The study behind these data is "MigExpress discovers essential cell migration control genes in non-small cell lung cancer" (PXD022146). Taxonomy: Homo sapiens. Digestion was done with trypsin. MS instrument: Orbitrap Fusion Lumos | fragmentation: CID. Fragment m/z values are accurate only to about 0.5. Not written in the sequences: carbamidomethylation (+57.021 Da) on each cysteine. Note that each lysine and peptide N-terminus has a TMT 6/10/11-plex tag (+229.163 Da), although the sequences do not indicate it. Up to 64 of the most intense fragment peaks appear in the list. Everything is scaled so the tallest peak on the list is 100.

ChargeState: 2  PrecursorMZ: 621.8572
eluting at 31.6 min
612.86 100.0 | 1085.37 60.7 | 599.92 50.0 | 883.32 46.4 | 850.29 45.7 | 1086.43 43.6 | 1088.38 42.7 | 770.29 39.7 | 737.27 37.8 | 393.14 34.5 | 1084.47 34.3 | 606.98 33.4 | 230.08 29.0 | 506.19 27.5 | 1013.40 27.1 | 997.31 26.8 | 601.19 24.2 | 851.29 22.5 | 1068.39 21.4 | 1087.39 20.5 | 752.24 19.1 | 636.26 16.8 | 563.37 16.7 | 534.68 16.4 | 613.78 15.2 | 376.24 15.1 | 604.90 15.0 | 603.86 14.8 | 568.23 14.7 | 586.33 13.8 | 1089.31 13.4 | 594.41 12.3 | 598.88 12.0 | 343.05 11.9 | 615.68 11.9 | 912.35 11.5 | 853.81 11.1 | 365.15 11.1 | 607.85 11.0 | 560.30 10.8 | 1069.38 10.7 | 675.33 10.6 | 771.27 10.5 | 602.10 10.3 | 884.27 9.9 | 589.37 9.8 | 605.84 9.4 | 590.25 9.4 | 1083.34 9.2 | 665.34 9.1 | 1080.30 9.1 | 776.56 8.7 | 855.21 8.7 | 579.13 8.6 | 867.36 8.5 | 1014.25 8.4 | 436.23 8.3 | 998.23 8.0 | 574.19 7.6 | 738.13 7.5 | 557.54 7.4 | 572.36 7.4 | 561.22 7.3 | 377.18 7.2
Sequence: YLTYLNAR
Assignment confidence: 99%
Formula: C55[13C]4H92N13[15N]O15
Monoisotopic mass: 1241.6971 Da
Precursor error: +2.2 ppm
Matched intensity: 41%
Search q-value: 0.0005
Precursor neutral mass: 1241.700 Da
Fragment ions: 343.05: y3-NH3 | 365.15: a1 | 393.14: b1 | 506.19: b2 | 579.13: a3 | 612.86: precursor-H2O^2 | 636.26: y5 | 737.27: y6 | 738.13: y6 M+1 | 752.24: b4-H2O | 770.29: b4 | 771.27: b4 M+1 | 850.29: y7 | 851.29: y7 M+1 | 883.32: b5 | 884.27: b5 M+1 | 997.31: b6 | 998.23: b6 M+1 | 1068.39: b7 | 1069.38: b7 M+1